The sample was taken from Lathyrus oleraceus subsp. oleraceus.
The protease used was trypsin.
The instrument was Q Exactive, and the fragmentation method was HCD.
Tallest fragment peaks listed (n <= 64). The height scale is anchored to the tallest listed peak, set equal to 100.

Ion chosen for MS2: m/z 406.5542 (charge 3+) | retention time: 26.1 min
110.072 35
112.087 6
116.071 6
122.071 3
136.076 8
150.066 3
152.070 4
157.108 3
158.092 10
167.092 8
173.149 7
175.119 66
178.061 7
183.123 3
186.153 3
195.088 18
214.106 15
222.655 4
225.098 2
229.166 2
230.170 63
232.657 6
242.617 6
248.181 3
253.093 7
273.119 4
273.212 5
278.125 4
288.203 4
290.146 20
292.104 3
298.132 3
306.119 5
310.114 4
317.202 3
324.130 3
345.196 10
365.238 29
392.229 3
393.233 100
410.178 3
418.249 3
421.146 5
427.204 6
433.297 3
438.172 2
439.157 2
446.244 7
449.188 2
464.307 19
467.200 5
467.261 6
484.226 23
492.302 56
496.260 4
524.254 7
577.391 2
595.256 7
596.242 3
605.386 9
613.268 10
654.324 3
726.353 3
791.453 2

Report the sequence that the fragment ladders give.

A precursor at m/z 406.5542 with charge 3+ means a neutral mass of 1216.641 Da.

Take water plus a proton (19.018) as the start and read the y series from the C-terminus:
y1 175.119: +156.101 = R
y2 290.146: +115.027 = D
y3 427.204: +137.058 = H
y4 484.226: +57.022 = G
y5 613.268: +129.042 = E
y6 726.353: +113.085 = L/I
Subtracting the last y ion from MH+: 491.30 = a gap that may be V + Y, after taking off the terminal +229.16 (this step gives no order)

b ladder from the N-terminus, baseline proton = 1.007:
b1 393.233: +392.226 = Y with the terminal +229.16
b2 492.302: +99.069 = V
b3 605.386: +113.084 = L/I
b? 791.453: +186.067 = a gap that may be W, or A + D, or E + G (this step gives no order)
Step from the final b ion to the whole peptide (MH+ - H2O): 408.18 = a gap that this step does not resolve

It matches [+229.1629]-YVLEGHDR, which is 1216.640 Da by calculation. The mass differences alone cannot distinguish L from I.

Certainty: 0.99
Fragment ions:
110.072 → imm. H
112.087 → imm. R-NH3
136.076 → imm. Y
157.108 → y1-H2O
158.092 → y1-NH3
167.092 → GH-CO internal
175.119 → y1
195.088 → GH internal
214.106 → y3 2+
225.098 → HD-CO internal
230.170 → tag ion
242.617 → y4 2+
253.093 → HD internal
273.119 → y2-NH3
290.146 → y2
298.132 → y5-H2O 2+
306.119 → EGH-H2O internal
310.114 → GHD internal
324.130 → EGH internal
365.238 → a1
393.233 → b1
410.178 → y3-NH3
427.204 → y3
439.157 → EGHD internal
464.307 → a2
467.200 → y4-NH3
484.226 → y4
492.302 → b2
577.391 → a3
595.256 → y5-H2O
596.242 → y5-NH3
605.386 → b3
613.268 → y5
726.353 → y6
791.453 → b5